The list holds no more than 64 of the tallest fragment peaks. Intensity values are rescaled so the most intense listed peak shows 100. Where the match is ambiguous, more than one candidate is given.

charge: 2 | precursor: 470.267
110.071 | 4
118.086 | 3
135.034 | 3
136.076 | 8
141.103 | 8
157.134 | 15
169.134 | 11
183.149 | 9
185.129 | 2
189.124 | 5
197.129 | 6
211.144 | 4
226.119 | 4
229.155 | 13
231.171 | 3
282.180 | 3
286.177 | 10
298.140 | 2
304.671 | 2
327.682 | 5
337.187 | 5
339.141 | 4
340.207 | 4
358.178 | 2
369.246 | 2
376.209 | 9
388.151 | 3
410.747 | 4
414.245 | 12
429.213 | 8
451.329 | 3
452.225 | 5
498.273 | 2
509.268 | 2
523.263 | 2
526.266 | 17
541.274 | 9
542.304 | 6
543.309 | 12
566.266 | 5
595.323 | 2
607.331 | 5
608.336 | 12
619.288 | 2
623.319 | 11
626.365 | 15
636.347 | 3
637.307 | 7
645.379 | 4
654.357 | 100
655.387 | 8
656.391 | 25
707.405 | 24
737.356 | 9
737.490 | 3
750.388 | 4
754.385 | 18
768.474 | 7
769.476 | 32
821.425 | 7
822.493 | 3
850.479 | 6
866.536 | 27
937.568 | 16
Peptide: RPESALPVA, 0.80; alternatively SVVDRPPVA, 0.10
The evidence is split between these peptides.
Observed mass: 938.519 Da
Fragment assignments (best match):
110.071 | 4 (unassigned)
118.086 | 3 (unassigned)
135.034 | 3 (unassigned)
136.076 | 8 (unassigned)
141.103 | 8 (unassigned)
157.134 | 15 (unassigned)
169.134 | 11 (unassigned)
183.149 | 9 (unassigned)
185.129 | 2 (unassigned)
189.124 | 5 (y2)
197.129 | 6 (unassigned)
211.144 | 4 (unassigned)
226.119 | 4 (unassigned)
229.155 | 13 (unassigned)
231.171 | 3 (unassigned)
282.180 | 3 (int(ALP))
286.177 | 10 (y3)
298.140 | 2 (unassigned)
304.671 | 2 (unassigned)
327.682 | 5 (b6 2+)
337.187 | 5 (unassigned)
339.141 | 4 (unassigned)
340.207 | 4 (unassigned)
358.178 | 2 (unassigned)
369.246 | 2 (unassigned)
376.209 | 9 (b7 2+)
388.151 | 3 (unassigned)
410.747 | 4 (unassigned)
414.245 | 12 (unassigned)
429.213 | 8 (unassigned)
451.329 | 3 (unassigned)
452.225 | 5 (b4-H2O)
498.273 | 2 (unassigned)
509.268 | 2 (unassigned)
523.263 | 2 (b5-H2O)
526.266 | 17 (unassigned)
541.274 | 9 (b5)
542.304 | 6 (unassigned)
543.309 | 12 (unassigned)
566.266 | 5 (unassigned)
595.323 | 2 (unassigned)
607.331 | 5 (unassigned)
608.336 | 12 (unassigned)
619.288 | 2 (unassigned)
623.319 | 11 (unassigned)
626.365 | 15 (a6)
636.347 | 3 (b6-H2O)
637.307 | 7 (unassigned)
645.379 | 4 (unassigned)
654.357 | 100 (b6)
655.387 | 8 (unassigned)
656.391 | 25 (unassigned)
707.405 | 24 (unassigned)
737.356 | 9 (unassigned)
737.490 | 3 (unassigned)
750.388 | 4 (unassigned)
754.385 | 18 (unassigned)
768.474 | 7 (unassigned)
769.476 | 32 (unassigned)
821.425 | 7 (unassigned)
822.493 | 3 (unassigned)
850.479 | 6 (b8)
866.536 | 27 (unassigned)
937.568 | 16 (unassigned)

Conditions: Sampled organism(s): Homo sapiens. Sample details: material: primary tumor tissue (large intestine); clinical group: mucinous adenocarcinoma; extract: HLA class I peptides (W6/32 immunoprecipitation). Peptides analyzed as is, no protease digest. Spectra from Orbitrap Ascend.